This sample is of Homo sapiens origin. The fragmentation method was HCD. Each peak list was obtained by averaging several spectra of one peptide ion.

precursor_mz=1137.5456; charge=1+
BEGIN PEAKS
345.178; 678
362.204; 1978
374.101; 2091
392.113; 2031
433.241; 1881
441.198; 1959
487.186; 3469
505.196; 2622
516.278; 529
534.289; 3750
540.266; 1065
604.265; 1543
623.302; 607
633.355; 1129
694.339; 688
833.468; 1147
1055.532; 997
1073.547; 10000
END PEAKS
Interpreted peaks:
m/z 362.20: y3
m/z 392.11: b3
m/z 433.24: y4
m/z 441.20: b4-CH4SO
m/z 505.20: b4
m/z 516.28: y5-H2O
m/z 534.29: y5
m/z 540.27: b5-CH4SO
m/z 604.27: b5
m/z 633.36: y6
m/z 833.47: y8
m/z 1073.55: prec-CH4SO
Peptide candidates:
1. (+42.01)-M(+15.99)DSLVTANTK (high, 99%)
Calculated mass: 1136.5383 Da | Explained intensity: 78% | Cleavages seen: 6 of 9 | Protein: Serpin B12 (SERPINB12, Q96P63) | Species: Homo sapiens | Order not fixed by the main ion series: M1-D2, N8-K10